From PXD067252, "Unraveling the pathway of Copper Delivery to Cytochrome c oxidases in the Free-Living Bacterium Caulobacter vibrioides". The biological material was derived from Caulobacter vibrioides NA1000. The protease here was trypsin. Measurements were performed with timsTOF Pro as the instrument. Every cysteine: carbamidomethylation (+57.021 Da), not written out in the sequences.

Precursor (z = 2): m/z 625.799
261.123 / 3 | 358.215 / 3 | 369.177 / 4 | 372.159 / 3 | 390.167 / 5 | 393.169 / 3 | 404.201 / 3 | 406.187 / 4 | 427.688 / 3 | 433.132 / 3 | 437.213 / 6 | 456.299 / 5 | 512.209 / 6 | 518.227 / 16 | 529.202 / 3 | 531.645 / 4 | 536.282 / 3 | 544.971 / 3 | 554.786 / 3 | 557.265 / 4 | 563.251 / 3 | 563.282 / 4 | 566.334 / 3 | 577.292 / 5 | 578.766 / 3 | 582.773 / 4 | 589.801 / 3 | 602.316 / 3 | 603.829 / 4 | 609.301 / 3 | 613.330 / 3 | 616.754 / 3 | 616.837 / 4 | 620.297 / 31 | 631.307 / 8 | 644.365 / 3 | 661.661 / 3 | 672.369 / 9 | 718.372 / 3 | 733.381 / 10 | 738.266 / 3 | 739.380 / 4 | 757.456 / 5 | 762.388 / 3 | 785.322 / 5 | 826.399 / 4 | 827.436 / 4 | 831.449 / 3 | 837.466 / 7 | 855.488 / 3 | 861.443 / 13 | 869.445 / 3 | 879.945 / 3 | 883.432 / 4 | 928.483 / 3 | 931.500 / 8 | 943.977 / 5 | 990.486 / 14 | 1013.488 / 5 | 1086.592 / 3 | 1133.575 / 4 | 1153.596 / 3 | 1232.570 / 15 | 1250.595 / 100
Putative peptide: PYEQLGSETAR, good
Modifications: none
Formula: C53H83N15O20
Theoretical neutral mass: 1249.5939 Da
Measured neutral mass: 1249.583 Da
Termini: one end was not made by the enzyme
Order not shown by the fragments: P1-Y2, S7-R11
Peak annotations: 563.282 [y5], 620.297 [y6], 733.381 [y7], 861.443 [y8], 990.486 [y9], 261.123 [b2], 390.167 [b3], 518.227 [b4], 631.307 [b5], 372.159 [b3-H2O], 1250.595 [precursor]